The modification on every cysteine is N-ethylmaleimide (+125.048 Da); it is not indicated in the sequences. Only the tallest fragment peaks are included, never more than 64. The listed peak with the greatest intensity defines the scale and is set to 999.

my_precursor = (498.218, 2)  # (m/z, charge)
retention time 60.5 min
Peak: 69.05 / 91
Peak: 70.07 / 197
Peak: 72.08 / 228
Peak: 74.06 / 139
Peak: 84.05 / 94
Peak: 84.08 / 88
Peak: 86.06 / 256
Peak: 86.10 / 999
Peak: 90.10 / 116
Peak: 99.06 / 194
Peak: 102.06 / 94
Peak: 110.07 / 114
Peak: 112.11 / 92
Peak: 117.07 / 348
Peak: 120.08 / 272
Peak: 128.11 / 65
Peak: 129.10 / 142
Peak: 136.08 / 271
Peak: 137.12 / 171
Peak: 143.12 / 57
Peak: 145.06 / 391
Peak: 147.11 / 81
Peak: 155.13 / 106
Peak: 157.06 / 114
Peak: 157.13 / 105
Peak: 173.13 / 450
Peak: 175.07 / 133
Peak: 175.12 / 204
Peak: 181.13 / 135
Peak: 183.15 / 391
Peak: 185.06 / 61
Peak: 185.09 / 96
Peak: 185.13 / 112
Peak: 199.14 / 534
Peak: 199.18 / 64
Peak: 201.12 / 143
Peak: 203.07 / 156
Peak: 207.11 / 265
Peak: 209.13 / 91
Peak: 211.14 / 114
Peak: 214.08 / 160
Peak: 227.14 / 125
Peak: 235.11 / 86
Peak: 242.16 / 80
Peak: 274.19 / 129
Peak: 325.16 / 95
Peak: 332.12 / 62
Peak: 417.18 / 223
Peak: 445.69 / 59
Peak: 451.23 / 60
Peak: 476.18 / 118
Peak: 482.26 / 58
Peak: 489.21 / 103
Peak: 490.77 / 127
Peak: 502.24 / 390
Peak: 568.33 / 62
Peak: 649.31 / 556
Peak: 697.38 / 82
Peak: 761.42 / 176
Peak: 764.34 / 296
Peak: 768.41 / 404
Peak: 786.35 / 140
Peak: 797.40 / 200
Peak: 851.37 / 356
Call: GSSDFCVR
Est. probability: 0.99
Next best: n/a
Modifications: only the fixed ones | Formula: C41H62N12O15S | Explained intensity: 32% | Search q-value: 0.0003 | Protein match: Adenosylhomocysteinase-like 1 (AhcyL1, Q9VZX9) | Protein's organism: Drosophila melanogaster | Measured neutral mass: 994.421 Da | Stretches of unproven order: G1-S2
Identified fragments:
Peak: 69.05 / 91 <?>
Peak: 70.07 / 197 <?>
Peak: 72.08 / 228 <imm. V>
Peak: 74.06 / 139 <?>
Peak: 84.05 / 94 <?>
Peak: 84.08 / 88 <?>
Peak: 86.06 / 256 <?>
Peak: 86.10 / 999 <?>
Peak: 90.10 / 116 <?>
Peak: 99.06 / 194 <?>
Peak: 102.06 / 94 <?>
Peak: 110.07 / 114 <?>
Peak: 112.11 / 92 <?>
Peak: 117.07 / 348 <a2>
Peak: 120.08 / 272 <imm. F>
Peak: 128.11 / 65 <?>
Peak: 129.10 / 142 <?>
Peak: 136.08 / 271 <?>
Peak: 137.12 / 171 <?>
Peak: 143.12 / 57 <?>
Peak: 145.06 / 391 <b2>
Peak: 147.11 / 81 <?>
Peak: 155.13 / 106 <?>
Peak: 157.06 / 114 <?>
Peak: 157.13 / 105 <?>
Peak: 173.13 / 450 <?>
Peak: 175.07 / 133 <?>
Peak: 175.12 / 204 <y1>
Peak: 181.13 / 135 <?>
Peak: 183.15 / 391 <?>
Peak: 185.06 / 61 <?>
Peak: 185.09 / 96 <?>
Peak: 185.13 / 112 <?>
Peak: 199.14 / 534 <?>
Peak: 199.18 / 64 <?>
Peak: 201.12 / 143 <?>
Peak: 203.07 / 156 <?>
Peak: 207.11 / 265 <?>
Peak: 209.13 / 91 <?>
Peak: 211.14 / 114 <?>
Peak: 214.08 / 160 <b3-H2O>
Peak: 227.14 / 125 <?>
Peak: 235.11 / 86 <?>
Peak: 242.16 / 80 <?>
Peak: 274.19 / 129 <y2>
Peak: 325.16 / 95 <y4++>
Peak: 332.12 / 62 <?>
Peak: 417.18 / 223 <y6-H2O++>
Peak: 445.69 / 59 <?>
Peak: 451.23 / 60 <?>
Peak: 476.18 / 118 <b5-H2O>
Peak: 482.26 / 58 <?>
Peak: 489.21 / 103 <p-H2O++>
Peak: 490.77 / 127 <?>
Peak: 502.24 / 390 <y3>
Peak: 568.33 / 62 <?>
Peak: 649.31 / 556 <y4>
Peak: 697.38 / 82 <?>
Peak: 761.42 / 176 <?>
Peak: 764.34 / 296 <y5>
Peak: 768.41 / 404 <?>
Peak: 786.35 / 140 <?>
Peak: 797.40 / 200 <?>
Peak: 851.37 / 356 <y6>

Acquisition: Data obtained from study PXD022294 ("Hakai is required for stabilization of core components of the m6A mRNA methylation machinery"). This sample is of Drosophila melanogaster origin. Conditions of this sample: strain: S2R+; material: cells; silac mix: Hakai knockdown (heavy) vs lacZ control knockdown (light), forward. Proteolytic enzyme: trypsin. Mass spectrometer Q Exactive Plus, fragmentation HCD.